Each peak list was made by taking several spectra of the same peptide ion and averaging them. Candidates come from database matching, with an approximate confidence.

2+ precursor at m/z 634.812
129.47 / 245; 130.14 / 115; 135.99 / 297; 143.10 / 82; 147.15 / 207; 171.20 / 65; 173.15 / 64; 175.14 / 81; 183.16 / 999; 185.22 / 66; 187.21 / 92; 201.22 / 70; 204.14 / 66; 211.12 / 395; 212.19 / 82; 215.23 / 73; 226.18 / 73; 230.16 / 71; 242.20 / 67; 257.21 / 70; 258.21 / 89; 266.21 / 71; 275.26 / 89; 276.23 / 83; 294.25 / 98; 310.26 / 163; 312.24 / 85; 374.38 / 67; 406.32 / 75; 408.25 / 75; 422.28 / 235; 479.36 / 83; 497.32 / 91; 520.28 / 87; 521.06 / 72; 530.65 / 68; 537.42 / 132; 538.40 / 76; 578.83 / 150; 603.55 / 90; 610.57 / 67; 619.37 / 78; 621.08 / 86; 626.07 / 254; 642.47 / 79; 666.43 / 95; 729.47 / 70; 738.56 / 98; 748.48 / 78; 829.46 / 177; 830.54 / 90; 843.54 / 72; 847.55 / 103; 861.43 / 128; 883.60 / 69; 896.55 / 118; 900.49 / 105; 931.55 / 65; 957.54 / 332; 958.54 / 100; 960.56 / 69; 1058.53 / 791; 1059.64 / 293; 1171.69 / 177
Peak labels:
  147.15 y1
  275.26 y2
  422.28 y3
  537.42 y4
  666.43 y5
  829.46 y6
  900.49 y7
  957.54 y8
  479.36 y8^2+
  1058.53 y9
  1171.69 y10
  211.12 b2
  312.24 b3
  847.55 b8
  130.14 y1-17
  257.21 y2-18
  258.21 y2-17
  520.28 y4-17
  406.32 y6-18^2+
  883.60 y7-17
  294.25 b3-18
  183.16 a2
  626.07 precursor-18^2+
  830.54 y6 M+1
  958.54 y8 M+1
  1059.64 y9 M+1
Best hit: PLTGAYEDFQK
Certainty: 0.99
Modified residues: none
Molecular formula: C58H85N13O19
Monoisotopic mass: 1267.6085 Da
Explained intensity: 60%
Bonds covered: 10 of 10
Residues the ladder does not order: none

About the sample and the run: The biological source of the sample is Zea mays. Fragmentation: HCD. Fragment tolerance: 0.5 m/z.